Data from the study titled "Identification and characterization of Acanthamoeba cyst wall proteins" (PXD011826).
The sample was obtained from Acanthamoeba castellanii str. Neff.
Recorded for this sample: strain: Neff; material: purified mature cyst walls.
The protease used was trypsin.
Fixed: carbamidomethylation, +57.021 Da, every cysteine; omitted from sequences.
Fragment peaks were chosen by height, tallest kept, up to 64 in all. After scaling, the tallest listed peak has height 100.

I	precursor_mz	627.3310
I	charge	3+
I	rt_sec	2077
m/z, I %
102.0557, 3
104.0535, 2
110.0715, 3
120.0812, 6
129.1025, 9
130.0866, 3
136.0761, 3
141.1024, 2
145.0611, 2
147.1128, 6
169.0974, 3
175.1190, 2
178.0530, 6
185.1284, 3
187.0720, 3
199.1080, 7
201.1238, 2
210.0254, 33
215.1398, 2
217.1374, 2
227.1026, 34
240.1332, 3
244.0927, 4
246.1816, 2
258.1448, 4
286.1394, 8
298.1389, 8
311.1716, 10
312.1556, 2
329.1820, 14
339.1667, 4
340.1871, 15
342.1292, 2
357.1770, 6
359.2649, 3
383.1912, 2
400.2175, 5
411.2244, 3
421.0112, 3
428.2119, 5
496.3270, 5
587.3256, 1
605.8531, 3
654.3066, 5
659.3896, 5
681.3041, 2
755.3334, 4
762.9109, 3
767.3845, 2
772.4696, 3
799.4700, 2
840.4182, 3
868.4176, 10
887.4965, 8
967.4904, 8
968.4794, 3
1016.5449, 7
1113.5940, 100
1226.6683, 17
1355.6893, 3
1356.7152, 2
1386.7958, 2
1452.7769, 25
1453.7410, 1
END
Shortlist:
  AN[Deamidated]GLAPELPEDLYHLVK 0.98
Intensity explained: 74%; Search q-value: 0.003; Protein: Ribosomal protein S15, putative (ACA1_174430, L8HHU3); Residues: 77-93; Residues the ladder does not order: A1-N2, P6-E7
Interpreted peaks:
1113.5940	y9+
227.1026	PE internal
1452.7769	y12+
1226.6683	y10+
340.1871	PEL internal
329.1820	a4+
129.1025	y1-H2O+
298.1389	APE internal
887.4965	y7+
286.1394	N[Deamidated]GL internal
199.1080	PE-CO internal
1016.5449	y8+
357.1770	b4+
147.1128	y1+
400.2175	a5+
496.3270	y4+
654.3066	b7+
659.3896	y5+
428.2119	b5+
755.3334	PEDLYH internal
339.1667	b4-H2O+
244.0927	b3+
185.1284	LA internal
136.0761	Y immonium
110.0715	H immonium
772.4696	y6+
169.0974	AP internal
102.0557	E immonium
359.2649	y3+
411.2244	LAPE internal
187.0720	b2+
130.0866	y1-NH3+
767.3845	b8+
246.1816	y2+
342.1292	PED internal
681.3041	PELPED internal
141.1024	AP-CO internal